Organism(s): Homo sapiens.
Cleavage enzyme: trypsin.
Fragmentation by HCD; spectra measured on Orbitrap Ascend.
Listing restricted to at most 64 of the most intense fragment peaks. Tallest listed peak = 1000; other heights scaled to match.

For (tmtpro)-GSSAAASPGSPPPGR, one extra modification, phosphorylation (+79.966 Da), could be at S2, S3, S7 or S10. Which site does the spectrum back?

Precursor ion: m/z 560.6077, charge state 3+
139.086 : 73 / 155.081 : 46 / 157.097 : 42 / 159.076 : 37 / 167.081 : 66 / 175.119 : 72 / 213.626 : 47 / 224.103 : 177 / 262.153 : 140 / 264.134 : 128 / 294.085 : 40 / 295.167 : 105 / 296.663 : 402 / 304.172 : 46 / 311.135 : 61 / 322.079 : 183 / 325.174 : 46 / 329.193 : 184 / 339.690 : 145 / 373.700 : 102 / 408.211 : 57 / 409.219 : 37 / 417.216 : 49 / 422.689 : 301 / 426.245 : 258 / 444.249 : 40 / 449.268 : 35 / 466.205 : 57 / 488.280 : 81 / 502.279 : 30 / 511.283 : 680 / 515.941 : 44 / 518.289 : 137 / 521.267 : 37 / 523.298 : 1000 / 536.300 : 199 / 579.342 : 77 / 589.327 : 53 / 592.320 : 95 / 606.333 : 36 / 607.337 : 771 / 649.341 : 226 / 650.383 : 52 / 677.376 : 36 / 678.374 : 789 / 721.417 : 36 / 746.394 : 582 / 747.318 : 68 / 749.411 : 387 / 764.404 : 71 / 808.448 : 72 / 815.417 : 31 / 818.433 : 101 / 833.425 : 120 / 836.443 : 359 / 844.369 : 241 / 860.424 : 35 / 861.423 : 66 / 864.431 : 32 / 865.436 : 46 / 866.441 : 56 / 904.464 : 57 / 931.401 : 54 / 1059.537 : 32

It sits on S10: (tmtpro)-GSSAAASPGS(ph)PPPGR. Ion evidence (y8²⁺ at 422.689, b7 at 836.443 and y8 at 844.369) fits S10, not S7. The modification must be on S10, not on S3, to fit b4 at 607.337, b5 at 678.374 and b6 at 749.411. Looking at b4 at 607.337, b5 at 678.374 and b6 at 749.411, the match is with S10, not with S2.

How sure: near certain
Fragment annotation:
175.119 → y1
329.193 → y3
426.245 → y4
213.626 → y4²⁺
523.298 → y5
262.153 → y5²⁺
747.318 → y7
844.369 → y8
422.689 → y8²⁺
931.401 → y9
466.205 → y9²⁺
449.268 → b2
536.300 → b3
607.337 → b4
678.374 → b5
749.411 → b6
836.443 → b7
409.219 → y4-NH3
592.320 → y6-H3PO4
296.663 → y6-H3PO4²⁺
649.341 → y7-H3PO4
325.174 → y7-H3PO4²⁺
746.394 → y8-H3PO4
373.700 → y8-H3PO4²⁺
833.425 → y9-H3PO4
417.216 → y9-H3PO4²⁺
904.464 → y10-H3PO4
518.289 → b3-H2O
589.327 → b4-H2O
818.433 → b7-H2O
1059.537 → b10-H3PO4
579.342 → a4
650.383 → a5
721.417 → a6
808.448 → a7
155.081 → int. PG
159.076 → int. SA
322.079 → int. PGS(ph)